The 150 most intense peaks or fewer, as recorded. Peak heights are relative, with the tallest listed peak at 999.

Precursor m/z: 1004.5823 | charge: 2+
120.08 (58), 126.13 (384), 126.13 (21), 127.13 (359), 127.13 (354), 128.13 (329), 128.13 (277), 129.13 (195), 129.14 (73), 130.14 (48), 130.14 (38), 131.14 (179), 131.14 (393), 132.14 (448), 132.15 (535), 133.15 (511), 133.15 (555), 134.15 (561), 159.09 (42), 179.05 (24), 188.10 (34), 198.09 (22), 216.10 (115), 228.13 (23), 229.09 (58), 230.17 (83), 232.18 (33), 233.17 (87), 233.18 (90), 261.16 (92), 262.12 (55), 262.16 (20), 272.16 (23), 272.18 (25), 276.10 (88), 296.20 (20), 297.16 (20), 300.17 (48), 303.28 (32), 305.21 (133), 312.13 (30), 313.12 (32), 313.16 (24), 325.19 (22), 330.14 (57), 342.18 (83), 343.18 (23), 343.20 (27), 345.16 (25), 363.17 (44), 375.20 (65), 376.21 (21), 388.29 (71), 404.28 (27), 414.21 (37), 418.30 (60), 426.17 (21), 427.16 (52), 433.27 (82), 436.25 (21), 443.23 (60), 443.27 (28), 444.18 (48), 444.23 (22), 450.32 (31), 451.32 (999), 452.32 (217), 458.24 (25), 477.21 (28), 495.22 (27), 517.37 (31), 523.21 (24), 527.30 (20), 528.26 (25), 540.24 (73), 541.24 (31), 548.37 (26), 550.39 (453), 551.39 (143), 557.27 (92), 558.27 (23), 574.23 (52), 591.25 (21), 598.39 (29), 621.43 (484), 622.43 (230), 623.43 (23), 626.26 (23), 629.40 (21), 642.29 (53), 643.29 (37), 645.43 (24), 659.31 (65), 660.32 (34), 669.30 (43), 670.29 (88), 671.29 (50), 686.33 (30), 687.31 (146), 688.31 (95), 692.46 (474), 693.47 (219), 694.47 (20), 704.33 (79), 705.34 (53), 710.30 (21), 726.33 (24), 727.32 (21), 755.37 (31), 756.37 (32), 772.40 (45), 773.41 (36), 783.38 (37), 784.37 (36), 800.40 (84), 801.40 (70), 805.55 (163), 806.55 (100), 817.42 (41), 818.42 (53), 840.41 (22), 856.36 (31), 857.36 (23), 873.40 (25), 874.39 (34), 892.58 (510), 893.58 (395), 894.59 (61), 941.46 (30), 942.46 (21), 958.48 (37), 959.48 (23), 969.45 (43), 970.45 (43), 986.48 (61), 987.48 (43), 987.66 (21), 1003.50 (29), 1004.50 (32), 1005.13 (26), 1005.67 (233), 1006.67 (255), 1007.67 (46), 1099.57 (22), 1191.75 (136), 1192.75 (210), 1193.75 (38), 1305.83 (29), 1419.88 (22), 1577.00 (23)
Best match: IFNTNNLWISLAAVK(tmtpro)
Probability: 0.99
Modifications: a TMTpro tag on K15; Chemical formula: C88[13C]7H151N21[15N]2O24; Calculated monoisotopic mass: 2007.1478 Da; Error: +1.1 ppm; Matched intensity: 78%; Backbone bonds with an ion: 10 of 14; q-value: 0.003; Source protein: UTP--glucose-1-phosphate uridylyltransferase (UGP2, Q16851)
Annotation:
ion	m/z
y(1)+ +K(tmtpro)	451.32
y(2)+ +V	550.39
y(3)+ +A	621.43
y(4)+ +A	692.46
y(5)+ +L	805.55
y(6)+ +S	892.58
y(8)+ +WI	1191.75
b(2)+ +IF	261.16
b(3)+ +N	375.20
b(6)+ +TNN	704.33
b(7)+ +L	817.42
y(7)-H2O+	987.66
b(4)-H2O+	458.24
b(6)-H2O+	686.33
b(6)-NH3+	687.31
b(7)-NH3+	800.40
b(8)-NH3+	986.48
a(2)+	233.17
internal NT-CO	188.10
internal NT-H2O	198.09
internal NT	216.10
internal NL	228.13
internal NN	229.09
internal FN	262.12
internal SLA	272.16
internal LW-CO	272.18
internal LW	300.17
internal NTN-H2O	312.13
internal NTN	330.14
internal NNL	342.18
internal SLAA	343.20
internal FNT-H2O	345.16
internal FNT	363.17
internal NLW	414.21
internal TNNL	443.23
internal NTNN	444.18
internal FNTN	477.21
internal NLWI	527.30
internal NNLW	528.26
imm. F	120.08
imm. W	159.09
intact tag	305.21
reporter	126.13
reporter	126.13
reporter	127.13
reporter	127.13
reporter	128.13
reporter	128.13
reporter	129.13
reporter	129.14
reporter	130.14
reporter	130.14
reporter	131.14
reporter	131.14
reporter	132.14
reporter	132.15
reporter	133.15
reporter	133.15
reporter	134.15
b(2)+ isotope	262.16
internal NNL isotope	343.18
b(3)+ isotope	376.21
internal TNNL isotope	444.23
y(1)+ isotope	452.32
y(2)+ isotope	551.39
y(3)+ isotope	622.43
y(3)+ 2nd isotope	623.43
b(6)-NH3+ isotope	688.31
y(4)+ isotope	693.47
y(4)+ 2nd isotope	694.47
b(6)+ isotope	705.34
b(7)-NH3+ isotope	801.40
y(5)+ isotope	806.55
y(6)+ isotope	893.58
y(6)+ 2nd isotope	894.59
b(8)-NH3+ isotope	987.48

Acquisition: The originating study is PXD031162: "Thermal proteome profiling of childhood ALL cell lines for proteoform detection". Organism: Homo sapiens. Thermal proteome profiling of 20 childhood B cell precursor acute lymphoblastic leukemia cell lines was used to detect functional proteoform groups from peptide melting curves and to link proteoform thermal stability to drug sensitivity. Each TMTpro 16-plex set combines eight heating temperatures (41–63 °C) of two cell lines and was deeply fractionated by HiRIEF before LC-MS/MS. Recorded for this sample: material: cells; health: childhood B cell precursor acute lymphoblastic leukemia; extract: soluble protein after heat treatment; fraction: 56. The peptides result from digestion with trypsin. Acquisition: HCD on Q Exactive HF.